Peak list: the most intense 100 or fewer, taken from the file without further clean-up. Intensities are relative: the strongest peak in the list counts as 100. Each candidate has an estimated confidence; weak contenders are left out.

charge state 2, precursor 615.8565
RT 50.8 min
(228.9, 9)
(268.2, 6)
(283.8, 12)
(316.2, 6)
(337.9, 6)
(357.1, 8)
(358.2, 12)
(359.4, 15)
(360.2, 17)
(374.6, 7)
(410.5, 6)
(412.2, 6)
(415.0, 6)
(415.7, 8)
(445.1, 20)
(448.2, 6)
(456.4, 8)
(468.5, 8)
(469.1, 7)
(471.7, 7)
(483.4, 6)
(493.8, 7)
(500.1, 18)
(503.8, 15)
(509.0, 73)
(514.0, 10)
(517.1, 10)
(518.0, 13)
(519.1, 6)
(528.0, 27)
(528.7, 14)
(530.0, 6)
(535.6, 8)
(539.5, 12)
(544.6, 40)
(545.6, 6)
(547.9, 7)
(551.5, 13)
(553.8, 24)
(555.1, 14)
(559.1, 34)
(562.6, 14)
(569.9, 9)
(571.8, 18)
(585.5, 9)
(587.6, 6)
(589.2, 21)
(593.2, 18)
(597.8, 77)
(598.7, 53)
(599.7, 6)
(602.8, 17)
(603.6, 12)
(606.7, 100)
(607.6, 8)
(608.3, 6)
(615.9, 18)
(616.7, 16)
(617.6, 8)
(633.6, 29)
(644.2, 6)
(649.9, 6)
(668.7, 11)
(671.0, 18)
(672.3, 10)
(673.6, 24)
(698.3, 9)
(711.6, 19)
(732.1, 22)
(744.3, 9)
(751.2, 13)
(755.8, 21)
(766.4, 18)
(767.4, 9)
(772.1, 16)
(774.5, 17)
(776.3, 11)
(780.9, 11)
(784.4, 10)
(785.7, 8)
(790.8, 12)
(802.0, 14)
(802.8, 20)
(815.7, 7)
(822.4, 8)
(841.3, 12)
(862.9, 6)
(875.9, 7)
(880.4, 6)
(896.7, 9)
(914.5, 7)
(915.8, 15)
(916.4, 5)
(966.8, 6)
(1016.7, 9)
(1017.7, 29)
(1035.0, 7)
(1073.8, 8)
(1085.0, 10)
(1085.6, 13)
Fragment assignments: y3 (374.6), y5 (544.6), y6 (673.6), y7 (802.8), y8 (915.8), y9 (1016.7), y9^2+ (509.0), b3 (316.2), y7-17 (785.7), parent-18^2+ (606.7), y5 iso1 (545.6)
Call: LTTLEEVAAKR, probability 0.99
PTMs: none
Elemental formula: C53H95N15O18
Intensity explained: 21%
From protein: Small ribosomal subunit protein uS5 (rpsE, A0A4P9CAI4)
Precursor neutral mass: 1229.698 Da
Order not shown by the fragments: L1-T2, V7-A8, A9-R11

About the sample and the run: Species sampled: Eubacterium maltosivorans. Eubacterium maltosivorans, a human intestinal acetogen, was grown on lactate plus acetate, on H2/CO2, or on glucose to find proteins involved in lactate use and in the Wood-Ljungdahl pathway. Cell proteomes from each growth condition (three biological replicates each) were compared. Sample details: material: cells; time: late exponential phase. Digestion of the proteins employed trypsin. Spectra from LTQ Orbitrap, fragmentation method CID. Fragment tolerance: 0.5 m/z.